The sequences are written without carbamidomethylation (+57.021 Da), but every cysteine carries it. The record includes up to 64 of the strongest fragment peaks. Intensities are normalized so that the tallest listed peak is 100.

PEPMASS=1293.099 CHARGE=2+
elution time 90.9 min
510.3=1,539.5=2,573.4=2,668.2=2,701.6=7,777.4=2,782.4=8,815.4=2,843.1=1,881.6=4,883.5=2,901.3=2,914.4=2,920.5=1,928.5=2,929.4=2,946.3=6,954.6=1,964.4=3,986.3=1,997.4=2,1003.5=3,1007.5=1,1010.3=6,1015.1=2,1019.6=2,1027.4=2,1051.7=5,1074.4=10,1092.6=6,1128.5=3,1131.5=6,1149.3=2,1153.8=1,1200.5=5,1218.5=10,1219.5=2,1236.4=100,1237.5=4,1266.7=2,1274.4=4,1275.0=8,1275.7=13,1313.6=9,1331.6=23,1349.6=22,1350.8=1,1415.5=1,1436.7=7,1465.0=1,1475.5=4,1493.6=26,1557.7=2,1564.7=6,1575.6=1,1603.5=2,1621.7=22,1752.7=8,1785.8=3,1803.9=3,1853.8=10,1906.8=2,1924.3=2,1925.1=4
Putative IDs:
1) YDGIVLATMGAGSLPEEVNETCMK (very strong)
Molecular formula: C109H177N27O39S3
Theoretical neutral mass: 2584.1859 Da
Cleavages seen: 12 of 23
From protein: L-asparaginase 1 (ASP1, P38986)
Order not fixed by the main ion series: Y1-L6, S13-L14, P15-E16, E20-K24
Identified fragments: {"y5": 668.2, "y6": 782.4, "y7": 881.6, "b9-H2O": 946.3, "b9": 964.4, "b10-H2O": 1003.5, "y8": 1010.3, "b11-H2O": 1074.4, "b11": 1092.6, "b12-H2O": 1131.5, "b12": 1149.3, "b13-H2O or y10-H2O": 1218.5, "y10": 1236.4, "y10 13C": 1237.5, "b14-H2O or y11-H2O": 1331.6, "y11 or b14": 1349.6, "y12": 1436.7, "y13-H2O": 1475.5, "y13": 1493.6, "y14": 1564.7, "y15": 1621.7, "y16": 1752.7, "b18-H2O": 1785.8, "b18": 1803.9, "y17": 1853.8, "y18": 1925.1}

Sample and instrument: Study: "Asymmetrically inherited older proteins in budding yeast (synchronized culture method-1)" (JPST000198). The sample was obtained from Saccharomyces cerevisiae. Recorded for this sample: material: mother cells; treatment: alpha-factor synchronization; time: one cell cycle after G1 release; fraction: fraction 2. Cleaved with trypsin. The experiment used LTQ Orbitrap as its mass spectrometer. Fragment tolerance: 0.5 m/z.